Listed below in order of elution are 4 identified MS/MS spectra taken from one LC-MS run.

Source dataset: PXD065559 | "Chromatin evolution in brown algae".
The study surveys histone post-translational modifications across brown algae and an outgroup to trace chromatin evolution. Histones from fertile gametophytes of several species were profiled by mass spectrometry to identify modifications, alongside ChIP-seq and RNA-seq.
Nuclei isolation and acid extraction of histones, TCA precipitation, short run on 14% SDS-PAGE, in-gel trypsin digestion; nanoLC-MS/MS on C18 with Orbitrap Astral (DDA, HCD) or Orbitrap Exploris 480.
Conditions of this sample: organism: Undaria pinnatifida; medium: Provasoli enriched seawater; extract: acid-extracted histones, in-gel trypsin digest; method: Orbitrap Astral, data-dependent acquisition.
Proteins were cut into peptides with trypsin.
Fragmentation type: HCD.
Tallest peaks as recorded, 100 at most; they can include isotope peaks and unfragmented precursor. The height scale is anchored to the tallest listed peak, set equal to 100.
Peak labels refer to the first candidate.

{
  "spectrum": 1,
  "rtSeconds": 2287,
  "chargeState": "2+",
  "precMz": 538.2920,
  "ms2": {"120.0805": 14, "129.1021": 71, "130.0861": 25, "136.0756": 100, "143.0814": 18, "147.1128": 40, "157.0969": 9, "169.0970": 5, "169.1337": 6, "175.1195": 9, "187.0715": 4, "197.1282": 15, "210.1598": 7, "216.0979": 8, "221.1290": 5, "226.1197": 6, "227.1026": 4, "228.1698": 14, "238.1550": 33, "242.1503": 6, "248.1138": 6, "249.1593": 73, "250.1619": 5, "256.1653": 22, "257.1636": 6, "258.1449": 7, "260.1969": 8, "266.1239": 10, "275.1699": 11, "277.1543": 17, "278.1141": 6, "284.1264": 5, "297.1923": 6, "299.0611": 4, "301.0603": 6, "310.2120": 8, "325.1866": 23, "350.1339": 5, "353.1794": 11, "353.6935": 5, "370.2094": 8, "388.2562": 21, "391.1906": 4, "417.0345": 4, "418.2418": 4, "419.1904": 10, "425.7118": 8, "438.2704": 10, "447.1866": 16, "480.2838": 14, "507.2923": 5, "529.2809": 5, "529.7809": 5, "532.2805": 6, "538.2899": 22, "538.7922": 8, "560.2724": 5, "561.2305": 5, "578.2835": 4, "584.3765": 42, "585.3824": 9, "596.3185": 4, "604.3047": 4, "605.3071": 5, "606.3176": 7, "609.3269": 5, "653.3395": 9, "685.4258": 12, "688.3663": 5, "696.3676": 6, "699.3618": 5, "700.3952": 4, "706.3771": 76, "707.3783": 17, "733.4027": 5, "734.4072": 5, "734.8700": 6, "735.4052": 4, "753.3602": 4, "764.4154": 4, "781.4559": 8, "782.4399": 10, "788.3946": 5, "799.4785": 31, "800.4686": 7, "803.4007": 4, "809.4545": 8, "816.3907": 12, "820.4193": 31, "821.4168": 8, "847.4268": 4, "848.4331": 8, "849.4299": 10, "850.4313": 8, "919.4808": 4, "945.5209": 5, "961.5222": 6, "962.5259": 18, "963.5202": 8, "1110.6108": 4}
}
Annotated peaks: y_1 147.1128, y_2 260.1969, y_4 480.2838, y_5 609.3269, y_6 706.3771, y_6²⁺ 353.6935, y_7 820.4193, y_8 919.4808, b_1 157.0969, b_2 256.1653, b_3 370.2094, b_7 816.3907, y_1-NH3 130.0861, y_6-H2O 688.3663, y_7-NH3 803.4007, b_2-H2O 238.1550, b_3-NH3 353.1794, a_1 129.1021, a_2 228.1698, a_7 788.3946, p-H2O²⁺ 529.2809, p-NH3²⁺ 529.7809, p²⁺ 538.2899, internal-EG 187.0715, internal-PE 227.1026, internal-YI-CO 249.1593, internal-YI 277.1543, internal-PEG 284.1264, internal-EGY 350.1339, internal-PEGY 447.1866, internal-PEGYI 560.2724, imm(Y) 136.0756, internal-YI-CO+i 250.1619, p²⁺+i 538.7922, y_6+i 707.3783, y_7+i 821.4168
Likeliest peptide: [Formyl]-KVNPEGYIK (prob. 85%)

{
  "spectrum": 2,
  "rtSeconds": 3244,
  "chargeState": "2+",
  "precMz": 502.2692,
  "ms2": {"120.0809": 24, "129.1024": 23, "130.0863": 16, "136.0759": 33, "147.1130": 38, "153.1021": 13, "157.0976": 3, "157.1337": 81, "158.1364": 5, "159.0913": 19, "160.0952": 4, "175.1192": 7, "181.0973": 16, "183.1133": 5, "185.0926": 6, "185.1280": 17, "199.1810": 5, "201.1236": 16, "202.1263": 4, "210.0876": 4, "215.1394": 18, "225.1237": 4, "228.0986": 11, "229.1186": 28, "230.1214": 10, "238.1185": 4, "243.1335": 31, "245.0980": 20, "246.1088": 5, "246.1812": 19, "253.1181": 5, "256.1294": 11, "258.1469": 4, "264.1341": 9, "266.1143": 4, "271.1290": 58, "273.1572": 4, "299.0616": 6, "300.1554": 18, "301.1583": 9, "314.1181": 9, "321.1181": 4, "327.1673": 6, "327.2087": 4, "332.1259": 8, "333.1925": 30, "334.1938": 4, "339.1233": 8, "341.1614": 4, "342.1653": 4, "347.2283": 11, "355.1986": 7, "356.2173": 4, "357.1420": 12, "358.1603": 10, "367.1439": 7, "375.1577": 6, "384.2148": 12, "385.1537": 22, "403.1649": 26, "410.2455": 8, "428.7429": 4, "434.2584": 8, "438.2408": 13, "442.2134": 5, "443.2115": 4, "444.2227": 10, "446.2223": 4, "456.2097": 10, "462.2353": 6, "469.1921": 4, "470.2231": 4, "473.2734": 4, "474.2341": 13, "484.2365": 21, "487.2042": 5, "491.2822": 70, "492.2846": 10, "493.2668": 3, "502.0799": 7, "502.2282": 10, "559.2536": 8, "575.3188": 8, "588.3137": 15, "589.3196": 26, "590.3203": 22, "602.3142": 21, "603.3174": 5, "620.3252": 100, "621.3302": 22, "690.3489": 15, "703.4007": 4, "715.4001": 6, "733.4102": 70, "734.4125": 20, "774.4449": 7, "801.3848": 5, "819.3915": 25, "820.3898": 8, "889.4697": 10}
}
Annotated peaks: y_1 147.1130, y_2 246.1812, y_3 347.2283, y_4 434.2584, y_5 491.2822, y_6 620.3252, y_7 733.4102, b_2 271.1290, b_3 384.2148, y_1-H2O 129.1024, y_1-NH3 130.0863, y_5-H2O 473.2734, y_6-H2O 602.3142, y_7-H2O 715.4001, b_2-H2O 253.1181, a_2 243.1335, a_3 356.2173, p-H2O²⁺ 493.2668, internal-GST-H2O 228.0986, internal-GST 246.1088, internal-LEG 300.1554, y_5+i 492.2846, y_6-H2O+i 603.3174, y_6+i 621.3302, y_7+i 734.4125
Likeliest peptide: [Formyl]-EILEGSTVK (prob. 85%)

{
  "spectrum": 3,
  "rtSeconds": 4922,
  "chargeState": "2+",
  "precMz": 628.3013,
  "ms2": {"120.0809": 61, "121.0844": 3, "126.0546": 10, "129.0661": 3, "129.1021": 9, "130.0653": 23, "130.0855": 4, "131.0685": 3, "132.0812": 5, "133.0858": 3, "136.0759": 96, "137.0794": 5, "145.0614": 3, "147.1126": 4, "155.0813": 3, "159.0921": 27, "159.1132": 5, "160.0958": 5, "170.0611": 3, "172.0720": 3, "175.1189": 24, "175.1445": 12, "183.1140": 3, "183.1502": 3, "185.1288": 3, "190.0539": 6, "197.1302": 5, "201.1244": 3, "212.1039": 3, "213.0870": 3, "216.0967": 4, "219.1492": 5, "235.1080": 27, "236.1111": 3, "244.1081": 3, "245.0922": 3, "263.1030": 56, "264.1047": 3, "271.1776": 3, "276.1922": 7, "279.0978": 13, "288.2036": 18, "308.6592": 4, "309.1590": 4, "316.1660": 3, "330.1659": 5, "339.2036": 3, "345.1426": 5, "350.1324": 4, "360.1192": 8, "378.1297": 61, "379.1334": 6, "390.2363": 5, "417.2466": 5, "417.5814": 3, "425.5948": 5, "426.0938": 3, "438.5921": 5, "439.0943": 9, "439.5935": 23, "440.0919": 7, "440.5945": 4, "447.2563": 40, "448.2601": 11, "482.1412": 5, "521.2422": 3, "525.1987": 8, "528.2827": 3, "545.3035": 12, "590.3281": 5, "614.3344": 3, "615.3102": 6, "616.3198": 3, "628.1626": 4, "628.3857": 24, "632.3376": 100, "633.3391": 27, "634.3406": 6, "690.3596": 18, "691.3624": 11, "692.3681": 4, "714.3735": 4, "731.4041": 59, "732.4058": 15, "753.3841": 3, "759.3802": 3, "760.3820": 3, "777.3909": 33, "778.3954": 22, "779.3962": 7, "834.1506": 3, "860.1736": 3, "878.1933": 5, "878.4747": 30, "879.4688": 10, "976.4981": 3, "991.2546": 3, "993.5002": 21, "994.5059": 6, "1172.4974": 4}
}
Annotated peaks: y_1 175.1189, y_2 288.2036, y_3 417.2466, y_4 545.3035, y_5 632.3376, y_6 731.4041, y_7 878.4747, y_8 993.5002, b_2 263.1030, b_3 378.1297, b_4 525.1987, y_2-NH3 271.1776, y_4-NH3 528.2827, y_5-NH3 615.3102, y_6-NH3 714.3735, b_2-H2O 245.0922, b_3-H2O 360.1192, a_2 235.1080, a_3 350.1324, internal-SQ 216.0967, internal-YD 279.0978, internal-SQE 345.1426, imm(F) 120.0809, imm(Y) 136.0759, imm(F)+i 121.0844, imm(Y)+i 137.0794, a_2+i 236.1111, b_2+i 264.1047, b_3+i 379.1334, y_5+i 633.3391, y_5+2i 634.3406, y_6+i 732.4058, y_8+i 994.5059
Likeliest peptide: [Formyl]-AYDFVSQELR (prob. 85%)

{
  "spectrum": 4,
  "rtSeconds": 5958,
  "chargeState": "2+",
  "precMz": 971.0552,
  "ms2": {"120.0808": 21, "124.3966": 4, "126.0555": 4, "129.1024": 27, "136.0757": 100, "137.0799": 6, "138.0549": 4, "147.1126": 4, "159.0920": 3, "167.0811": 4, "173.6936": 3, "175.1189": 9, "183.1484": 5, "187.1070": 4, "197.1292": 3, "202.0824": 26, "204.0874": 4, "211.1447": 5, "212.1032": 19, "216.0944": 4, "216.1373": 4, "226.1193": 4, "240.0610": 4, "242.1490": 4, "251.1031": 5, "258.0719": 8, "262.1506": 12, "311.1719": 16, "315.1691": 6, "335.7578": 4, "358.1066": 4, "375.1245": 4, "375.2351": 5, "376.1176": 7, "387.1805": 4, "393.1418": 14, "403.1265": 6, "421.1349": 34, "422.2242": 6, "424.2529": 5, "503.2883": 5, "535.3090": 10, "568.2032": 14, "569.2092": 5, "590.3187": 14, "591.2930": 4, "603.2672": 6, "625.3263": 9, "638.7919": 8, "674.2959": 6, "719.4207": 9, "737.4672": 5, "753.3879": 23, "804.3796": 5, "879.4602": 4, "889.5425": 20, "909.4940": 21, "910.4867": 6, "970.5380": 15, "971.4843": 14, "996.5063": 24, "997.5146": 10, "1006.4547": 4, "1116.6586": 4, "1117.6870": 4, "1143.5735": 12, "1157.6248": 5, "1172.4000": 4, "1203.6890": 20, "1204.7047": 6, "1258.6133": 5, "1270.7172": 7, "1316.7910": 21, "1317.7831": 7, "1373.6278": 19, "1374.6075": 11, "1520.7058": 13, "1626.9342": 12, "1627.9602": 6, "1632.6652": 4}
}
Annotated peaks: y_1 147.1126, y_4 422.2242, y_5 535.3090, y_7 719.4207, y_9 889.5425, y_11 1116.6586, y_12 1203.6890, y_13 1316.7910, y_16 1626.9342, b_2 202.0824, b_3 315.1691, b_6 625.3263, y_1-H2O 129.1024, y_2-H2O 216.1373, internal-GIA 242.1490, internal-PNV 311.1719, internal-LPNV 424.2529, y_13+i 1317.7831
Likeliest peptide: SNLPNVLSNLGIAILSTSK (prob. 99%)